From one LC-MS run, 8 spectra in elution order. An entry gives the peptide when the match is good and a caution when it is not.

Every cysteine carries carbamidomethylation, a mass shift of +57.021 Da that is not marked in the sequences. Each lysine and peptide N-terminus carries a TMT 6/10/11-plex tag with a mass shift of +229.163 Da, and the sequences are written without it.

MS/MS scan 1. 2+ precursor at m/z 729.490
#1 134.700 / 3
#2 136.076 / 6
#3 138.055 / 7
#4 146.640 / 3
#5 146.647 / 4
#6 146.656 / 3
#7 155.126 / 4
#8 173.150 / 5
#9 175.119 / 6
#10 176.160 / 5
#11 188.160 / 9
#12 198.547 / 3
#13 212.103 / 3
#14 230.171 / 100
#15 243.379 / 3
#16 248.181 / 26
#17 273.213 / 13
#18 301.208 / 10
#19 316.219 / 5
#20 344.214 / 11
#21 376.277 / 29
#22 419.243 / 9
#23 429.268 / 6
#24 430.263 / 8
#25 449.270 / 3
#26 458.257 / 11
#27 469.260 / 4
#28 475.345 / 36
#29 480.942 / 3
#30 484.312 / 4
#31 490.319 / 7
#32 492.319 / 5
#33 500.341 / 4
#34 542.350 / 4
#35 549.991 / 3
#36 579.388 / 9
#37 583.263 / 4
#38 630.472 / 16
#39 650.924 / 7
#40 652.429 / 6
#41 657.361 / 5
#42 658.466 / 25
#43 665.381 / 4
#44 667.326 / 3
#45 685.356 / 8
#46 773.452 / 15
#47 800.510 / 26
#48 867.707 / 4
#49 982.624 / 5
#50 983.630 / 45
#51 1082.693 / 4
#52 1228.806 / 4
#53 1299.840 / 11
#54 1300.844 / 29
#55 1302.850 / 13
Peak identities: intact tag = 230.17; a1 = 273.21; b1 = 301.21; y1 = 376.28; y2 = 475.35; b5^2+ = 492.32; y6^2+ = 579.39; a2 = 630.47; b2 = 658.47; y5 = 800.51; b5 = 983.63; b6 = 1082.69
First choice: AKPLDVK
Estimated confidence: 70%
Neutral mass: 1456.965 Da

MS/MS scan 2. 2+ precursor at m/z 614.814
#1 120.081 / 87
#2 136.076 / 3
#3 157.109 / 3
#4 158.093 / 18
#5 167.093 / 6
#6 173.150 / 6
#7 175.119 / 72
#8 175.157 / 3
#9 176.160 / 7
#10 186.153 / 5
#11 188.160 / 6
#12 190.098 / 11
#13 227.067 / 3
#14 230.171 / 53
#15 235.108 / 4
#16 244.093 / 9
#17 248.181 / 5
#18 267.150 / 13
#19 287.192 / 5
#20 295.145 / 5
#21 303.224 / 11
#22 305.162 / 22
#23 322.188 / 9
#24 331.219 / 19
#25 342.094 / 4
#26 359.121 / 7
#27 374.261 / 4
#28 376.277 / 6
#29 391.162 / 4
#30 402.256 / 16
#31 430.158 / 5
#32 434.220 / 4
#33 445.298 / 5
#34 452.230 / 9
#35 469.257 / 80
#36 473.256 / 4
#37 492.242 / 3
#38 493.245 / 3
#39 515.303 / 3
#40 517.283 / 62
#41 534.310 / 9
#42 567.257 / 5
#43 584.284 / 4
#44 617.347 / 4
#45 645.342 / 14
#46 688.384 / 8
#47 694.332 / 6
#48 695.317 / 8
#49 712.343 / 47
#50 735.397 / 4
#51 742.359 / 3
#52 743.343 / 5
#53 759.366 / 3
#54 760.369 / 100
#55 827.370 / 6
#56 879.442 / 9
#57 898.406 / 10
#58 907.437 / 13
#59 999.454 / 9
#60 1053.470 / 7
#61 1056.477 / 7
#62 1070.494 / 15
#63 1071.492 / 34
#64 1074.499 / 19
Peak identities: F immonium = 120.08; y1-18 = 157.11; y1-17 = 158.09; y1 = 175.12; intact tag = 230.17; internal DQ = 244.09; internal FF-28 = 267.15; internal FF = 295.15; a1 = 303.22; y2-17 = 305.16; y2 = 322.19; b1 = 331.22; internal DQD = 359.12; a2 = 374.26; internal QDF = 391.16; b2 = 402.26; internal ADQD = 430.16; y3-17 = 452.23; y3 = 469.26; b3 = 517.28; y4-17 = 567.26; y4 = 584.28; a4 = 617.35; b4 = 645.34; y5-18 = 694.33; y5-17 = 695.32; y5 = 712.34; b5-18 = 742.36; b5-17 = 743.34; b5 = 760.37; y6 = 827.37; a6 = 879.44; y7 = 898.41; b6 = 907.44
First choice: TADQDFFR
Estimated confidence: 99%
PTMs: only the fixed ones
Explained intensity: 78%
Bonds covered: 7 of 7
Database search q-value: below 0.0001
Neutral mass: 1227.613 Da

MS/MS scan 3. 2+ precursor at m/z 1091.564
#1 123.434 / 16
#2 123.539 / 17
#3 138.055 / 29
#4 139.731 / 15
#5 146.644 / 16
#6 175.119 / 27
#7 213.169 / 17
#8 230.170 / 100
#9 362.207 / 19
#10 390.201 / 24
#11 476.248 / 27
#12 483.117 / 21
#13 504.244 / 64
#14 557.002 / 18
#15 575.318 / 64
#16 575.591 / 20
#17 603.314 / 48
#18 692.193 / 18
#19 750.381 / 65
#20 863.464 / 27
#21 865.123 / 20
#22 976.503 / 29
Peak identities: y1 = 175.12; intact tag = 230.17; a1 = 362.21; b1 = 390.20; a2 = 476.25; b2 = 504.24; a3 = 575.32; b3 = 603.31; b4 = 750.38; b5 = 863.46; y10 = 976.50
First choice: CNVFLQQSPSGSSATTLR
Estimated confidence: 90%
PTMs: only the fixed ones
Explained intensity: 71%
Bonds covered: 7 of 17
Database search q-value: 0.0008
Neutral mass: 2181.113 Da

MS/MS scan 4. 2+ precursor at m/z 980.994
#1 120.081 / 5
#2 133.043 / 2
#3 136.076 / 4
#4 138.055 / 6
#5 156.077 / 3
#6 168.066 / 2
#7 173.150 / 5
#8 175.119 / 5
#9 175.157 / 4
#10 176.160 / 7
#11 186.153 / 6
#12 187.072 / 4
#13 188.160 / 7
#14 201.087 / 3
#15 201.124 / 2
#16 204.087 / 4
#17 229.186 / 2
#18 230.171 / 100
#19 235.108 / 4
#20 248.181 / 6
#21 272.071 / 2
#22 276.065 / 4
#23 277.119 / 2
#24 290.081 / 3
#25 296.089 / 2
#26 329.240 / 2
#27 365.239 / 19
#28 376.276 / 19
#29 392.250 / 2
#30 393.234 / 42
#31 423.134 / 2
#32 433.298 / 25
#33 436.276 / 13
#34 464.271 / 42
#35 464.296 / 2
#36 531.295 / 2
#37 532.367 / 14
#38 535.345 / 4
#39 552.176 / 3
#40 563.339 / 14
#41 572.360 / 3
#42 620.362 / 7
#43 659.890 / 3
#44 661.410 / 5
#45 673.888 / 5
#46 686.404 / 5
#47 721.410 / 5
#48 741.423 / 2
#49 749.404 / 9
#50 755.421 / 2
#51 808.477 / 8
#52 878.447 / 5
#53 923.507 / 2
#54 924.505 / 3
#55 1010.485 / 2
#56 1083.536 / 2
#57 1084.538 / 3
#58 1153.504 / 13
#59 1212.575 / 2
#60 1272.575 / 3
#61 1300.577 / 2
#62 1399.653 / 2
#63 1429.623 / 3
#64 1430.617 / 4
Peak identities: F immonium = 120.08; C(cam) immonium = 133.04; Y immonium = 136.08; internal GE = 187.07; intact tag = 230.17; internal EC-18 = 272.07; internal CD = 276.07; internal FE = 277.12; internal EC = 290.08; a1 = 365.24; y1 = 376.28; b1 = 393.23; internal CDF = 423.13; y2 = 433.30; a2 = 436.28; b2 = 464.27; y3 = 532.37; a3 = 535.35; internal ECDF = 552.18; b3 = 563.34; b4 = 620.36; y4 = 661.41; a5 = 721.41; b5 = 749.40; y5 = 808.48; b6 = 878.45; y6 = 923.51; y7 = 1083.54; y7 isotope = 1084.54; b8 = 1153.50; y8 = 1212.58; a9 = 1272.58; b9 = 1300.58; b10 = 1429.62; b10 isotope = 1430.62
First choice: YAVGEECDFEVGK
Estimated confidence: 99%
PTMs: only the fixed ones
Explained intensity: 79%
Bonds covered: 12 of 12
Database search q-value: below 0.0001
Neutral mass: 1959.973 Da

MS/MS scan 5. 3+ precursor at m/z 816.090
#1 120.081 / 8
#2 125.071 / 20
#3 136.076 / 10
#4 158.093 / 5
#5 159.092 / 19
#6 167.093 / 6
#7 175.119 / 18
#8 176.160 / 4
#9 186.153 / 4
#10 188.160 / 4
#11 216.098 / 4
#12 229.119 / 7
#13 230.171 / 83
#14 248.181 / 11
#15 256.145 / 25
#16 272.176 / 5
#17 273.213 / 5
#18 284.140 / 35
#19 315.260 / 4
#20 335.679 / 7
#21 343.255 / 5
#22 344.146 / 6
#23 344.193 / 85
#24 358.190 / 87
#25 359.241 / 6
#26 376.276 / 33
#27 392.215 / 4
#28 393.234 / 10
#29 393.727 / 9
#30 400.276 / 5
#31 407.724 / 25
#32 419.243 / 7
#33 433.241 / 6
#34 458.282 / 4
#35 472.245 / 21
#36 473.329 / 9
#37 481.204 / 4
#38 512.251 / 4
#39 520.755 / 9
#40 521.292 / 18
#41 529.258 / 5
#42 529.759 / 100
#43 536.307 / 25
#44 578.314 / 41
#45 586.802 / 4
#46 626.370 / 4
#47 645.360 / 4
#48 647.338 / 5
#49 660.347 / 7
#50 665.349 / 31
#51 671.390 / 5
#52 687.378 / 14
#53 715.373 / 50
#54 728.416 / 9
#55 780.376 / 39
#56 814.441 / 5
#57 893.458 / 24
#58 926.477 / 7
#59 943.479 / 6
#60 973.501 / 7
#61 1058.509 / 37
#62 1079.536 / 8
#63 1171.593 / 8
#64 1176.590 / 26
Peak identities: Y immonium = 136.08; W immonium = 159.09; internal VE = 229.12; intact tag = 230.17; internal PW-28 = 256.15; internal PW = 284.14; internal VED = 344.15; b4^2+ = 358.19; y1 = 376.28; b1 = 393.23; b5^2+ = 407.72; b6^2+ = 472.25; internal HVED = 481.20; internal PWID = 512.25; b7-18^2+ = 520.76; b2 = 521.29; b7^2+ = 529.76; y2 = 536.31; b3 = 578.31; y3-18 = 647.34; y3 = 665.35; a4 = 687.38; b4 = 715.37; y4 = 780.38; b5 = 814.44; y5 = 893.46; b6 = 943.48; b7 = 1058.51; y6 = 1079.54; b8 = 1171.59; y7 = 1176.59
First choice: YQGHVEDLVPWIDECK
Estimated confidence: 99%
PTMs: only the fixed ones
Explained intensity: 73%
Bonds covered: 15 of 15
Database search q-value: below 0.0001
Neutral mass: 2445.248 Da

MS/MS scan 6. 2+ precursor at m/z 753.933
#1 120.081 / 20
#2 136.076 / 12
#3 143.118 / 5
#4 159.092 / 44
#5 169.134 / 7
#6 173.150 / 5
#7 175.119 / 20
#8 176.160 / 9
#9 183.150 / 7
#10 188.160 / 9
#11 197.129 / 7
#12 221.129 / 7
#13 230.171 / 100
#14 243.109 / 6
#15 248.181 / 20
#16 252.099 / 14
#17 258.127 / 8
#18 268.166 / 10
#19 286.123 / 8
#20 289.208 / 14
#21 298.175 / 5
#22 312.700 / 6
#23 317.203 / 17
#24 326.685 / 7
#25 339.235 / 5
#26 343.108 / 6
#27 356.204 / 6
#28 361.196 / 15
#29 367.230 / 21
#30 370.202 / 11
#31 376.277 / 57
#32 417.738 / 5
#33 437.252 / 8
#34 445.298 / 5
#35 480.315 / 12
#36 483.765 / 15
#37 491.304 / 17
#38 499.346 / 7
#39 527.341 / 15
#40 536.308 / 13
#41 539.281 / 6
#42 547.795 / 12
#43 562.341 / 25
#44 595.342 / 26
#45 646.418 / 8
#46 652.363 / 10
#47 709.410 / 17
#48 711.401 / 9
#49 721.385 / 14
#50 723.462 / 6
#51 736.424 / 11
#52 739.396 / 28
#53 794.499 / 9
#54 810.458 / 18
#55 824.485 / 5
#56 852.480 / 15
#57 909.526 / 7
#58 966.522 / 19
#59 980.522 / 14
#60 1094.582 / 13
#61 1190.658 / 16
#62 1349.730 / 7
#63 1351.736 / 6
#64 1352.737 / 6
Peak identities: F immonium = 120.08; Y immonium = 136.08; y1 = 175.12; intact tag = 230.17; a1 = 289.21; b1 = 317.20; y3 = 437.25; a3 = 499.35; b3 = 527.34; b5 = 723.46; b6 = 794.50; y8 = 980.52; y10 = 1190.66
First choice: SPLPVAFEYVR
Estimated confidence: 99%
PTMs: only the fixed ones
Explained intensity: 29%
Bonds covered: 6 of 10
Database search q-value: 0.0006
Neutral mass: 1505.851 Da
Further peaks fit a co-eluting peptide: HIDGSLNQWAVTFADK (3+, m/z 754.08): y1 = 376.28; b2 = 480.32; y2 = 491.30; y3 = 562.34; b3 = 595.34; b4 = 652.36; y4 = 709.41; b5 = 739.40; y5 = 810.46; b6 = 852.48; y6 = 909.53; b7 = 966.52; b8 = 1094.58

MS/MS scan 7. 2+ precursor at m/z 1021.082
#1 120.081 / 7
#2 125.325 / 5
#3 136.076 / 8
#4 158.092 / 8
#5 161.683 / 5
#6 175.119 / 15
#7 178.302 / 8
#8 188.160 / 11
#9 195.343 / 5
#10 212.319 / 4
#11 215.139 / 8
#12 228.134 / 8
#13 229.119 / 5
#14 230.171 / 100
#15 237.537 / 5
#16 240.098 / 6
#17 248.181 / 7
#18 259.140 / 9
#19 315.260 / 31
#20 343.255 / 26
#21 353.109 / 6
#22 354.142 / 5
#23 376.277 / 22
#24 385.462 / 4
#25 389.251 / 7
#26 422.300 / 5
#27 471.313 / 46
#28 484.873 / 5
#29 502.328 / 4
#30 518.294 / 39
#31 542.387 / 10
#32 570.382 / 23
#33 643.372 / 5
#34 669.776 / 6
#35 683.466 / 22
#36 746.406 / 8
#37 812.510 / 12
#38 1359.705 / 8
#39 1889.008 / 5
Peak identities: y1-17 = 158.09; y1 = 175.12; internal LT = 215.14; internal QV = 228.13; internal ID = 229.12; intact tag = 230.17; y2-17 = 259.14; a1 = 315.26; b1 = 343.26; y3 = 389.25; b2 = 471.31; y4 = 518.29; a3 = 542.39; b3 = 570.38; b4 = 683.47; y6 = 746.41; b5 = 812.51
First choice: LQVIEQQNIIDELTR
Estimated confidence: 99%
PTMs: only the fixed ones
Explained intensity: 72%
Bonds covered: 9 of 14
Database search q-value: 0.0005
Neutral mass: 2040.149 Da

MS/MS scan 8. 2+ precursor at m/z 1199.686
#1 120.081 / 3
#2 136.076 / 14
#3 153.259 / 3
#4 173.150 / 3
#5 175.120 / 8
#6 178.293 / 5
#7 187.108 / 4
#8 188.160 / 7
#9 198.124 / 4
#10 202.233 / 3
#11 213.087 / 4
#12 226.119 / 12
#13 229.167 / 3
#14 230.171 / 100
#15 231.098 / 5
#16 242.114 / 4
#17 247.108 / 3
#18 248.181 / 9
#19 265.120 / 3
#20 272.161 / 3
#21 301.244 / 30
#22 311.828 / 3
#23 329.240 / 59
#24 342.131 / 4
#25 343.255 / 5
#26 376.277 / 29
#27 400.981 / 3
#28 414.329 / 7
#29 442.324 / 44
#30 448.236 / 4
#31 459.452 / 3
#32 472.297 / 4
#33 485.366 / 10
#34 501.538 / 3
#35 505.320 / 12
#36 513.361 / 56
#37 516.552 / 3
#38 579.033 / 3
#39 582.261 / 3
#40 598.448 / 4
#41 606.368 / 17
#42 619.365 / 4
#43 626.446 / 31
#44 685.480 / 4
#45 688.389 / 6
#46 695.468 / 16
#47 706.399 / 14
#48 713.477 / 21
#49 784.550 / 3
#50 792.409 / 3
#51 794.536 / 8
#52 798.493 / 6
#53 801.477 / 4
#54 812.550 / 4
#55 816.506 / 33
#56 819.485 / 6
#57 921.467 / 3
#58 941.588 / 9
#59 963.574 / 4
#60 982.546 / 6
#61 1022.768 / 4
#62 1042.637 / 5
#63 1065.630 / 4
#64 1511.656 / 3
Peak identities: F immonium = 120.08; Y immonium = 136.08; internal SV = 187.11; internal ET-18 = 213.09; intact tag = 230.17; internal ET = 231.10; internal YT-18 = 247.11; internal YT = 265.12; internal ALS = 272.16; a1 = 301.24; b1 = 329.24; y1 = 376.28; a2 = 414.33; b2 = 442.32; a3 = 485.37; y2 = 505.32; b3 = 513.36; a4 = 598.45; y3 = 606.37; b4 = 626.45; a5 = 685.48; b5-18 = 695.47; b5 = 713.48; a6 = 784.55; b6-18 = 794.54; y5-18 = 798.49; b6 = 812.55; y5 = 816.51; b7 = 941.59; y6 = 963.57; b8 = 1042.64
First choice: VLALSVETEYTFPLTEK
Estimated confidence: 99%
PTMs: only the fixed ones
Explained intensity: 78%
Bonds covered: 13 of 16
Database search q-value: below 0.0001
Neutral mass: 2397.357 Da

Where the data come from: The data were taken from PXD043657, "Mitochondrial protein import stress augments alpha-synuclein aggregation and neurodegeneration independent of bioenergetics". organism=Mus musculus. Experimental condition: material: spinal cord, Triton X-100 insoluble fraction; extract: 0.5% Triton X-100 insoluble fraction. The digesting enzyme was trypsin. Acquired on Orbitrap Fusion Lumos.